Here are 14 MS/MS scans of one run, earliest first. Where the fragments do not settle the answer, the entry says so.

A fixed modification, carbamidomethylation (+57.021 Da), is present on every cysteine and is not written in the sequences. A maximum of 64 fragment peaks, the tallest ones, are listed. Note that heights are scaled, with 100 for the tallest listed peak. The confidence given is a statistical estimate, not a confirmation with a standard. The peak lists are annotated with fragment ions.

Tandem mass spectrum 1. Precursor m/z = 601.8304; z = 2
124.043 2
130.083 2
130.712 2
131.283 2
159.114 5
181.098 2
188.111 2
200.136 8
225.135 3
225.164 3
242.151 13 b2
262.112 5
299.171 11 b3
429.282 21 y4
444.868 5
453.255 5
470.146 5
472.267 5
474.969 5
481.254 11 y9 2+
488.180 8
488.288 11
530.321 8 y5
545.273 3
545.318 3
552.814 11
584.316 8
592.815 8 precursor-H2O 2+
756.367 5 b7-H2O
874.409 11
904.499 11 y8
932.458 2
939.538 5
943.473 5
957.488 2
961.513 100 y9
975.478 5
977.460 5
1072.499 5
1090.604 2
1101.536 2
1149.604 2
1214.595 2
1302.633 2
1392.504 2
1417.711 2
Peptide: IQGPNYTPGKK
Match probability: 90%
Precursor mass error: +0.6 ppm
Matched intensity: 53%
Backbone bonds with an ion: 4 of 10

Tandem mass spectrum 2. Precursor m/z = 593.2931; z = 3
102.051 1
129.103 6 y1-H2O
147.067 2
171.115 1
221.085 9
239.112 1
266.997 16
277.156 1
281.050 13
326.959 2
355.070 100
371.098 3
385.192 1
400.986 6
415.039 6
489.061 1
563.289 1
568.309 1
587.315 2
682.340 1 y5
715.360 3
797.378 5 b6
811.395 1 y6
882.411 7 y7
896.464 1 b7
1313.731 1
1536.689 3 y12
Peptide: LKYDNYVAEDYKEK
Match probability: 90%
Precursor mass error: +0.2 ppm
Matched intensity: 12%
Backbone bonds with an ion: 5 of 13

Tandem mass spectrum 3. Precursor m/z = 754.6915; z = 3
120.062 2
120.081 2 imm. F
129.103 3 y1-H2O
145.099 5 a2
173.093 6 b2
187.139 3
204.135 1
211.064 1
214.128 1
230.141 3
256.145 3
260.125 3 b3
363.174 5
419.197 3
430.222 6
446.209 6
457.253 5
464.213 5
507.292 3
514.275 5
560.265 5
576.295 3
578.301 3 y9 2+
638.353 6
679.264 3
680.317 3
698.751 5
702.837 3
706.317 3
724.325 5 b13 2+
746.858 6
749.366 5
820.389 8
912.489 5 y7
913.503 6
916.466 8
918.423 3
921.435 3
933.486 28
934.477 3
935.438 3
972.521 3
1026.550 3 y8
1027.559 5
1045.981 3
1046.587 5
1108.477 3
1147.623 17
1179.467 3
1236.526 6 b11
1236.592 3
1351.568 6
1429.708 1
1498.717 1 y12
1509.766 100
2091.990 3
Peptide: TASYGHFTNQENPWEQPKK
Match probability: 90%
Precursor mass error: +1.1 ppm
Matched intensity: 12%
Backbone bonds with an ion: 7 of 18

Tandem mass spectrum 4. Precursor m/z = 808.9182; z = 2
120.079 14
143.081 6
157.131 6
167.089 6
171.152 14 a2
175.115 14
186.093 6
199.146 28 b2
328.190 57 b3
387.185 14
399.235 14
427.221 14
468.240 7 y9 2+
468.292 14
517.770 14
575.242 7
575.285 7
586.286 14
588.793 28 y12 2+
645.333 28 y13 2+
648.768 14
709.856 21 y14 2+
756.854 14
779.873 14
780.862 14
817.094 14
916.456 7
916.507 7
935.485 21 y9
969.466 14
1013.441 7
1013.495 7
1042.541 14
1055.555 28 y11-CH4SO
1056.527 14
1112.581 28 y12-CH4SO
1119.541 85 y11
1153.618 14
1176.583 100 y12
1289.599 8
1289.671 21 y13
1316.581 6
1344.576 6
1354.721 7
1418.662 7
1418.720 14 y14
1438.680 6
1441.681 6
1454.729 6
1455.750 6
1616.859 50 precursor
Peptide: VVEIGPSPTLSGM[Oxidation]ASR
Match probability: 90%
Precursor mass error: -1.3 ppm
Matched intensity: 59%
Backbone bonds with an ion: 5 of 15

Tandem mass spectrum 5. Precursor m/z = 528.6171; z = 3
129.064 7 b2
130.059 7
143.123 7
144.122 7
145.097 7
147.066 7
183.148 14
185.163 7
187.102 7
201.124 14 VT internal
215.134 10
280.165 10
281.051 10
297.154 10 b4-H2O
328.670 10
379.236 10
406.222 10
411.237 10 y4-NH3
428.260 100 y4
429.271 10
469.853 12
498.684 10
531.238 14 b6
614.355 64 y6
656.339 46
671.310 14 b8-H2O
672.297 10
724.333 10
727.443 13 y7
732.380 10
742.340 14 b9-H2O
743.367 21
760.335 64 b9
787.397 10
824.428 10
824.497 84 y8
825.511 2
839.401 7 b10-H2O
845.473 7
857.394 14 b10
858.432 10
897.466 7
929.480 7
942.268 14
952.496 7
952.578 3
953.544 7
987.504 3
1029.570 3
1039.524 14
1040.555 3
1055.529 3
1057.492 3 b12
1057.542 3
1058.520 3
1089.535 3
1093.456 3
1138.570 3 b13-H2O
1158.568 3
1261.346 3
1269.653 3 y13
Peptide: GASVTDTGAPISVPVGR
Match probability: 90%
Precursor mass error: -1.3 ppm
Matched intensity: 53%
Backbone bonds with an ion: 8 of 16

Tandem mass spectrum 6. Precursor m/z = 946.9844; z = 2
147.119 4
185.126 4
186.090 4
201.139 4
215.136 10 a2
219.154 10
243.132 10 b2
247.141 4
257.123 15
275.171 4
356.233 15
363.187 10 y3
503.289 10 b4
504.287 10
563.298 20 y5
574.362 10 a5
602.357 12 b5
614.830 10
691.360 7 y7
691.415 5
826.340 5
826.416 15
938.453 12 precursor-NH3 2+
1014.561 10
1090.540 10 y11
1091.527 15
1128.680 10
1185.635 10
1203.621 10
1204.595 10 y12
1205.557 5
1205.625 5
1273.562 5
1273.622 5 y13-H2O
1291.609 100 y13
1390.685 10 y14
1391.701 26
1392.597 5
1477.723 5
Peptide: EILFVSNGDNLGATVDTK
Match probability: 90%
Precursor mass error: +0.8 ppm
Matched intensity: 52%
Backbone bonds with an ion: 8 of 17

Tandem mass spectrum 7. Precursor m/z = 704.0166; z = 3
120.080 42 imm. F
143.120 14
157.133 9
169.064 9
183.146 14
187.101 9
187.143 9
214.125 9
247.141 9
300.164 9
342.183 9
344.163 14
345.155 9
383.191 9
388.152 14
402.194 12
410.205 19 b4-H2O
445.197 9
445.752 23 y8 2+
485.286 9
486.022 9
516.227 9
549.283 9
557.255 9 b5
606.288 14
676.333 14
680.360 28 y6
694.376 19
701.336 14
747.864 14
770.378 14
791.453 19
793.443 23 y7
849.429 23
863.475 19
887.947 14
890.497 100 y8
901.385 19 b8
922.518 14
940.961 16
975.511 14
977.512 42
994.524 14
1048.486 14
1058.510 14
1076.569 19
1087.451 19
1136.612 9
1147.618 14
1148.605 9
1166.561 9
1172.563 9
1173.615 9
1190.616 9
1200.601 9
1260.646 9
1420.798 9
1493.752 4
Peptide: EGLQESQEFATPIFTPSTK
Match probability: 90%
Precursor mass error: +0.6 ppm
Matched intensity: 29%
Backbone bonds with an ion: 5 of 18

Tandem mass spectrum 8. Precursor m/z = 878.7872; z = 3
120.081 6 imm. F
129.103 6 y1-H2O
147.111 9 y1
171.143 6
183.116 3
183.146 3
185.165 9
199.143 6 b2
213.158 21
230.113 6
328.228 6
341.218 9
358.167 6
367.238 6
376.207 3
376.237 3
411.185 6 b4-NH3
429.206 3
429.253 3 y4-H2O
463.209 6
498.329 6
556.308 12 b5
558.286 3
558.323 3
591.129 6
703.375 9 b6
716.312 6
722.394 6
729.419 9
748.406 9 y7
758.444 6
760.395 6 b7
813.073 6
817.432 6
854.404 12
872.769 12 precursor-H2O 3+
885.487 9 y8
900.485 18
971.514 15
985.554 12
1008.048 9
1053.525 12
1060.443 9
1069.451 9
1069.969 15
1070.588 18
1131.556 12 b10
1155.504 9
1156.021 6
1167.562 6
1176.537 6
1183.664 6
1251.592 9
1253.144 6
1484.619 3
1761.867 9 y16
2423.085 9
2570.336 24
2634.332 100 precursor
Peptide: VVNDKFGIEEGLM[Oxidation]TTVHSITATQK
Match probability: 90%
Precursor mass error: +1.0 ppm
Matched intensity: 37%
Backbone bonds with an ion: 9 of 23

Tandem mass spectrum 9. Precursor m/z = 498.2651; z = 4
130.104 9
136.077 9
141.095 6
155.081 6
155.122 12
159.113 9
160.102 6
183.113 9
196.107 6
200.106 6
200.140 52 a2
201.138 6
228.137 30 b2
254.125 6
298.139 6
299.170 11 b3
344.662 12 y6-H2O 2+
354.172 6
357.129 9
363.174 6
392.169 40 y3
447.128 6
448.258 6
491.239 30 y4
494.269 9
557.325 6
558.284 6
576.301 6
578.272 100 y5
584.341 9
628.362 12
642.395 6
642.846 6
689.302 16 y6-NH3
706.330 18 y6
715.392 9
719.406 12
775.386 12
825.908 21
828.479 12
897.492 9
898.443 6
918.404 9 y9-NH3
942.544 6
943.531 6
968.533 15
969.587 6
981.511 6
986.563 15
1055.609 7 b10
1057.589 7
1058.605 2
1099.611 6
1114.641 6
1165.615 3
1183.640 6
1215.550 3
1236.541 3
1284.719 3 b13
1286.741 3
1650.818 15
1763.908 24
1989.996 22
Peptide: NLASVSKEILGTAQSVGCR
Match probability: 90%
Precursor mass error: -0.0 ppm
Matched intensity: 43%
Backbone bonds with an ion: 7 of 18

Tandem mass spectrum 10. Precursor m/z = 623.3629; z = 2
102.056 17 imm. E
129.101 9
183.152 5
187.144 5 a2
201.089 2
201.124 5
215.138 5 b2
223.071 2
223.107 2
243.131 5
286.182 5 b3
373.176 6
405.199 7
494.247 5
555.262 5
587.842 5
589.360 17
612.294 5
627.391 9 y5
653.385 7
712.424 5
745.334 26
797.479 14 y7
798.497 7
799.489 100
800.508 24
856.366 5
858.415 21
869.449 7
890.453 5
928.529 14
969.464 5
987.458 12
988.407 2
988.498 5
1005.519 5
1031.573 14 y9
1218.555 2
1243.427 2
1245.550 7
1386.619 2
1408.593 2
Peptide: TLAYGIPILER
Match probability: 90%
Precursor mass error: -1.3 ppm
Matched intensity: 17%
Backbone bonds with an ion: 4 of 10

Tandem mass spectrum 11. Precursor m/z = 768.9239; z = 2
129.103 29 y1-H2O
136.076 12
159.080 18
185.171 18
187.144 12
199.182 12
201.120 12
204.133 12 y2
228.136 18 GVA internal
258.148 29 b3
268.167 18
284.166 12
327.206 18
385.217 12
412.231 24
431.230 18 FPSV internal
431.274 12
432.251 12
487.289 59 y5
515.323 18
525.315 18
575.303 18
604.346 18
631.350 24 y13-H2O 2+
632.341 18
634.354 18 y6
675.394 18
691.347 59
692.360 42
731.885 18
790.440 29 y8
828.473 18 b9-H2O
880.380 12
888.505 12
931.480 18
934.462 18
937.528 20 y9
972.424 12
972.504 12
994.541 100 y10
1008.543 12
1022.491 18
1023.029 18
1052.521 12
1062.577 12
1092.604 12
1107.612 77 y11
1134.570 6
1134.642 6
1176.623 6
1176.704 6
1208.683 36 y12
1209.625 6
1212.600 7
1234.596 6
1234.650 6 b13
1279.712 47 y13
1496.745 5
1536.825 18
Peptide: TGVATIGFVGFPSVGK
Match probability: 99%
Precursor mass error: -1.0 ppm
Matched intensity: 46%
Backbone bonds with an ion: 10 of 15

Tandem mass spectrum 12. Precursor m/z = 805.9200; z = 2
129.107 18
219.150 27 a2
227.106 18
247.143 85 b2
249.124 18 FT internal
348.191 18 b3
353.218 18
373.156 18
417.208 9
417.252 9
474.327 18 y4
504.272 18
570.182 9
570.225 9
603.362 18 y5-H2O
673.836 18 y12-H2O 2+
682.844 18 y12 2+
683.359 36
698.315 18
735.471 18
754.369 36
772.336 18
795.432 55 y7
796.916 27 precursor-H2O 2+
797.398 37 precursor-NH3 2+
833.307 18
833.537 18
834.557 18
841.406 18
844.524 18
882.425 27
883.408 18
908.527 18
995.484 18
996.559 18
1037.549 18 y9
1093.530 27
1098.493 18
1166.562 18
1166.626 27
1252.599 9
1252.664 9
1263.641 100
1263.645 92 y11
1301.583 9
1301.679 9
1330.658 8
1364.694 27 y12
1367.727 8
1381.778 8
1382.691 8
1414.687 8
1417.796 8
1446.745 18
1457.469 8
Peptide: VFTPEEISSM[Oxidation]ILTK
Match probability: 90%
Precursor mass error: -1.2 ppm
Matched intensity: 39%
Backbone bonds with an ion: 5 of 13

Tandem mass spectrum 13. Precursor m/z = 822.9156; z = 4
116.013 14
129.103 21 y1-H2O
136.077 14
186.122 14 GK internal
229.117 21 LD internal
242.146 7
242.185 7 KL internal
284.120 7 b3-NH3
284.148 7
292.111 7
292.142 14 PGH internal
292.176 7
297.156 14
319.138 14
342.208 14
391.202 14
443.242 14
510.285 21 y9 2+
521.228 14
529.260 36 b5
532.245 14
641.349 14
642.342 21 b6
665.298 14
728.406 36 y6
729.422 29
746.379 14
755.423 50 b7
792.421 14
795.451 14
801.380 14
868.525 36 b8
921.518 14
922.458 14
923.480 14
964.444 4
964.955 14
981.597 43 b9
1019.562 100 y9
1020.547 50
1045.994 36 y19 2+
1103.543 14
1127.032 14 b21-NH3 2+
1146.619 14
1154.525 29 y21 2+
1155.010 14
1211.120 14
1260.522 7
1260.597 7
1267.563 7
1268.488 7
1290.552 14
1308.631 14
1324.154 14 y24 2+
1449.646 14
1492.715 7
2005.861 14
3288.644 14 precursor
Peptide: DGKLDLLLLGCGPDGHTCSLFPGHPLLEEK
Match probability: 90%
Precursor mass error: +0.4 ppm
Matched intensity: 50%
Backbone bonds with an ion: 8 of 29

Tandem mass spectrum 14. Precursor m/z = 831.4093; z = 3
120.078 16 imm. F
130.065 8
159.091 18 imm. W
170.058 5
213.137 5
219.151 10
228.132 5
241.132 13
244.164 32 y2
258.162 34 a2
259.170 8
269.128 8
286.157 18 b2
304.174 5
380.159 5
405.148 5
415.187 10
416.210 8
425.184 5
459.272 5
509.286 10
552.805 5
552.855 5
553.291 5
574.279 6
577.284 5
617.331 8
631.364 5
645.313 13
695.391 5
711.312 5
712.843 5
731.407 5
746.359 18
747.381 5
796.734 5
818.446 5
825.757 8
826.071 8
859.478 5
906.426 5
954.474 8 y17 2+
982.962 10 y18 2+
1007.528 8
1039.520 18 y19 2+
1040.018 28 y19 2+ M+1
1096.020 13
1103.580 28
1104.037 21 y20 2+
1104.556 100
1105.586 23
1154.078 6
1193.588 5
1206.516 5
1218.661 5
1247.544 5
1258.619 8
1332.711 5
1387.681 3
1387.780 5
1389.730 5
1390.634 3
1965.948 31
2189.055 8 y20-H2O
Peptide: WVEIGNSGMFRPEMLEAMGLPK
Match probability: 60%

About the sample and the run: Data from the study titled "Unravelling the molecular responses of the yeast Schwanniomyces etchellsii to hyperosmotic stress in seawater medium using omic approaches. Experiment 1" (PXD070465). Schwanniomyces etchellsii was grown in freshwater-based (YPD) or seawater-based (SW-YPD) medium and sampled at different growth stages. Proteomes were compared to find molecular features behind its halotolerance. The sample: organism: Schwanniomyces etchellsii; strain: CECT 11406; material: yeast cells. Digestion of the proteins employed trypsin. The instrument used was TripleTOF 6600+.